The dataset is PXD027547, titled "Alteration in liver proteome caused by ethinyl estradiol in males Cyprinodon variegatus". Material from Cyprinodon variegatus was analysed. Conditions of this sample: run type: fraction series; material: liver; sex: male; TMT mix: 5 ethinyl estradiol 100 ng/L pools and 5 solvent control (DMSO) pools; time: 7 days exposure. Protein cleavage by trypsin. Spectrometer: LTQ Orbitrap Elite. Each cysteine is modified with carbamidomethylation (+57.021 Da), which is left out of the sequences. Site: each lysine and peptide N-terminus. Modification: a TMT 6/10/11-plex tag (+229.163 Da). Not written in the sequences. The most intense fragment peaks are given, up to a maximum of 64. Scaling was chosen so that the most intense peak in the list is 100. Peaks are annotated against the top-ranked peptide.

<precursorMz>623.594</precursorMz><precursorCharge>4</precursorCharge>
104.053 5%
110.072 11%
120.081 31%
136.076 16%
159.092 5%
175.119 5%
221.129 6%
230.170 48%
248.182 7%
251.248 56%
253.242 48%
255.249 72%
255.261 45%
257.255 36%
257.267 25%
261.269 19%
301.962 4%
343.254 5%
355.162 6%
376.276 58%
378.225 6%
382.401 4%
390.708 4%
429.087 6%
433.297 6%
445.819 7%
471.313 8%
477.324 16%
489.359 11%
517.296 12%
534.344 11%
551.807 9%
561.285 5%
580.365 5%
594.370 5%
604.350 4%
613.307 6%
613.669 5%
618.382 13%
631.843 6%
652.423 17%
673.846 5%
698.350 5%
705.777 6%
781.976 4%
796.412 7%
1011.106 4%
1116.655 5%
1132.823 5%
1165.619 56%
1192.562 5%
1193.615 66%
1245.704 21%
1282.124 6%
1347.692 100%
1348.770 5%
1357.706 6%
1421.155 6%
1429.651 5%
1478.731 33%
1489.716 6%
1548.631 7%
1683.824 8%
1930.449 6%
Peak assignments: 376.276 (y1), 489.359 (y2), 652.423 (y3), 517.296 (b5^2), 1193.615 (b6), 1347.692 (b8), 1478.731 (b9), 796.412 (b10^2), 1165.619 (a6), 104.053 (imm. M), 120.081 (imm. F), 136.076 (imm. Y), 230.170 (tag ion)
ID: KQCTGCPGMITFYIK
Confidence: 99%
PTMs: only the fixed ones; Formula: C103[13C]12H186N23[15N]3O28S3; Monoisotopic mass: 2490.3406 Da; Matched intensity: 44%; Organism: Cyprinodon variegatus; Measured neutral mass: 2490.347 Da; Stretches of unproven order: K1-G5, P7-G8, T11-F12